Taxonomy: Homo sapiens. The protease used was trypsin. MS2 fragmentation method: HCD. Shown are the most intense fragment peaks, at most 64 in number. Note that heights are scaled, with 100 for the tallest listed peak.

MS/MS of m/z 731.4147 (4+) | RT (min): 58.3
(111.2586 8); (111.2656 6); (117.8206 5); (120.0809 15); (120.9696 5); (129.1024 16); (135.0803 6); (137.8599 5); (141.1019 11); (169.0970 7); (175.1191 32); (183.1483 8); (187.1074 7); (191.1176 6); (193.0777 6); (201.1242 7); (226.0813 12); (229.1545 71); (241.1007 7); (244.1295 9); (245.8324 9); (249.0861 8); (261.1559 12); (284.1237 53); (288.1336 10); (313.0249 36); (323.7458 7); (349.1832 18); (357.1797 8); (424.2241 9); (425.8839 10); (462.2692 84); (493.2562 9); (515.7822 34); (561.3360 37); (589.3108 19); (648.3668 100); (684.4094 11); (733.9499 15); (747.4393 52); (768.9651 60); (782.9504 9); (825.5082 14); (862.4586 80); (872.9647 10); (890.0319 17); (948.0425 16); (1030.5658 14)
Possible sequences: {"TWEKLLLAARAIVAIENPADVSVISSR": "high"}
Mods: none | Precursor error: -1.4 ppm | Backbone bonds with an ion: 12 of 26 | Stretches of unproven order: T1-W2, E3-A14, P18-A19
Annotation:
  175.1191 y1
  349.1832 y3
  462.2692 y4
  561.3360 y5
  648.3668 y6
  747.4393 y7
  862.4586 y8
  1030.5658 y10
  515.7822 y10^2
  288.1336 b2
  768.9651 b14^2
  825.5082 b15^2
  890.0319 b16^2
  141.1019 internal-PA-CO
  169.0970 internal-PA
  187.1074 internal-VS
  201.1242 internal-IS
  284.1237 internal-PAD
  357.1797 internal-IEN